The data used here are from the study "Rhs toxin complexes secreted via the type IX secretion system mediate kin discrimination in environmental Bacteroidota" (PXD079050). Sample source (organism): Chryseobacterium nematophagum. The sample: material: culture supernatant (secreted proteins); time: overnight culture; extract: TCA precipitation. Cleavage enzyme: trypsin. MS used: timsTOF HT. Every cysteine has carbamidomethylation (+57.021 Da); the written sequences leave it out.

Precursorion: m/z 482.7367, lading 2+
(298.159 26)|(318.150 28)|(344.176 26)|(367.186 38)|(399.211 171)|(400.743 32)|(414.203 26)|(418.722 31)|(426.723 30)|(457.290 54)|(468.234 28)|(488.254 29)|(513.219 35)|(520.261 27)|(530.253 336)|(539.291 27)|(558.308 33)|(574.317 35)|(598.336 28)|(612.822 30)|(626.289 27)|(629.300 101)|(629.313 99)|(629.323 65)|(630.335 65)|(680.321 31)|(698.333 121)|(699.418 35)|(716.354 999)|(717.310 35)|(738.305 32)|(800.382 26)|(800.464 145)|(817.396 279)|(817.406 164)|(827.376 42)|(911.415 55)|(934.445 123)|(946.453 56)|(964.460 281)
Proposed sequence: FTSVMSHR
Confidence: 99%
Mods: none | Formula: C41H65N13O12S | Mass error: -0.8 ppm | Share of listed intensity explained: 49% | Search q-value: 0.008 | Taxon: Chryseobacterium nematophagum | Precursor neutral mass: 963.459 Da
Annotated peaks: y3+ = 399.211, y4+ = 530.253, y5+ = 629.323, y6+ = 716.354, y7+ = 817.396, y7-NH3+ = 800.382, b3-H2O+ = 318.150